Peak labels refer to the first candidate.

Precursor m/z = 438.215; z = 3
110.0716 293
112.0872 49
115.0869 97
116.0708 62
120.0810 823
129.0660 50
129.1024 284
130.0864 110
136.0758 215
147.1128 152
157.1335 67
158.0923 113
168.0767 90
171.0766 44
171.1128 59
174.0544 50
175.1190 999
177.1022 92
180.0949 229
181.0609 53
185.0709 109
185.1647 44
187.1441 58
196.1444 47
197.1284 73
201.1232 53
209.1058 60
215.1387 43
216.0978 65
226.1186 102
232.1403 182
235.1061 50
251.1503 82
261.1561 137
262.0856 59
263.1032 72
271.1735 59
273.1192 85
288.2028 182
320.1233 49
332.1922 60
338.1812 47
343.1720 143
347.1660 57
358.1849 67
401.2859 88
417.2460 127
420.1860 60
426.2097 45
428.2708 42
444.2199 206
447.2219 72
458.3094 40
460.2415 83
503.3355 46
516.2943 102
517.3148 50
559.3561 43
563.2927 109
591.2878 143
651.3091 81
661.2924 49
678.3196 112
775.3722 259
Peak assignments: 147.11 [y(1)]; 261.16 [y(2)]; 332.19 [y(3)]; 447.22 [y(4)]; 651.31 [y(6)]; 343.17 [b(3)]; 444.22 [b(4)]; 591.29 [b(5)]; 129.10 [y(1)-H2O]; 130.09 [y(1)-NH3]; 426.21 [b(4)-H2O]; 563.29 [a(5)]; 320.12 [internal GFD]; 112.09 [imm. R-NH3]; 120.08 [imm. F]
Suggested sequence: RADTFAGFDANK (very high, 99%)
Modifications: none | Calculated mass: 1311.6208 Da | Matched intensity: 32% | Cleavages seen: 8 of 11 | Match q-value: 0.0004 | Measured neutral mass: 1311.623 Da

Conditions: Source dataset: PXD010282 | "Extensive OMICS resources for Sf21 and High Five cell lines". Organisms in this study: Spodoptera frugiperda and Trichoplusia ni. Recorded for this sample: strain: Sf21; material: cells; extract: tryptic peptides, high pH reversed-phase prefractionated; method: MaxQuant Andromeda peak list, HCD FTMS. Digest: trypsin. Charge deconvolution was applied to those fragments whose charge was readable.